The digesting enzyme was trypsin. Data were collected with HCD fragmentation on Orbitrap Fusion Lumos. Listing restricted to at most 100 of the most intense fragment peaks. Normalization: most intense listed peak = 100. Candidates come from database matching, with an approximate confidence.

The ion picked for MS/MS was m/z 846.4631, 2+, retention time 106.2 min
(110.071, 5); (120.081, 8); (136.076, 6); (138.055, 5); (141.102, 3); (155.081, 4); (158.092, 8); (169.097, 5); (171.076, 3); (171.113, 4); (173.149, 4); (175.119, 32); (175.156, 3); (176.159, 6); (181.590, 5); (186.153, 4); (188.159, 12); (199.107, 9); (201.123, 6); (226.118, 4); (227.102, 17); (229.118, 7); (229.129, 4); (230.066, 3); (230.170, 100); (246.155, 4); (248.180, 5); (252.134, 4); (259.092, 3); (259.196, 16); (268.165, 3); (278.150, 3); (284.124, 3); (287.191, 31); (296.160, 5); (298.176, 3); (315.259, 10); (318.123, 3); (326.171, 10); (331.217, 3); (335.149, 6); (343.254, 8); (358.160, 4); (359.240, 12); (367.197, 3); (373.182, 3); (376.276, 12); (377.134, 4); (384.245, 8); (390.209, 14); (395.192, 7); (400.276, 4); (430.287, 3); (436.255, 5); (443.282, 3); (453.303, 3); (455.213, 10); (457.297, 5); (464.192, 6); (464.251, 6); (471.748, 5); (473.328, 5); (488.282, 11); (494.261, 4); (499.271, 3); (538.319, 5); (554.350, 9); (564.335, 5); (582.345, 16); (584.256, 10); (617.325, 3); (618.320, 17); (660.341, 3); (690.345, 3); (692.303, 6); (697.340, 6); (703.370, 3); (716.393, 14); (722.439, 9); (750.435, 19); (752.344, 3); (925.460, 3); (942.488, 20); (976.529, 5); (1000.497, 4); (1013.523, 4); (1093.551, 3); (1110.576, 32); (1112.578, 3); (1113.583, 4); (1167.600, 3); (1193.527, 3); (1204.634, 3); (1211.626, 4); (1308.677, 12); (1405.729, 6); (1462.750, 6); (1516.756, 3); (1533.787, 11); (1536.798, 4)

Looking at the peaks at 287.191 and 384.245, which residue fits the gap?
Gap of 97.054 observed, consistent with residue mass 97.053 for proline (P).

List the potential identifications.
* (tmt)-GPPTPAPEVEELAR (confidence 99%)

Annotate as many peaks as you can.
158.092 (y1-NH3), 175.119 (y1), 229.129 (y2-NH3), 230.170 (whole tag), 246.155 (y2), 259.196 (a1), 278.150 (int PPT-H2O), 287.191 (b1), 296.160 (int PPT), 326.171 (int PEV), 358.160 (int EVE), 359.240 (y3), 367.197 (int PTPA), 384.245 (b2), 395.192 (int PAPE), 453.303 (a3), 455.213 (int PEVE), 464.251 (int PPTPA), 471.748 (y8++), 488.282 (y4), 494.261 (int PAPEV), 554.350 (a4), 564.335 (b4-H2O), 582.345 (b4), 584.256 (int PEVEE), 617.325 (y5), 697.340 (int PEVEEL), 703.370 (y13++), 716.393 (y6), 722.439 (a6), 750.435 (b6), 925.460 (y8-NH3), 942.488 (y8), 976.529 (b8), 1013.523 (y9), 1093.551 (y10-NH3), 1110.576 (y10), 1204.634 (b10), 1211.626 (y11), 1308.677 (y12), 1405.729 (y13)
Probably co-isolated: (tmt)-IGPEC(cam)VDIDEC(cam)R (2+, m/z 846.40): 335.149 (y2), 400.276 (b2), 464.192 (y3), 692.303 (y5), 1000.497 (b7), 1113.583 (b8)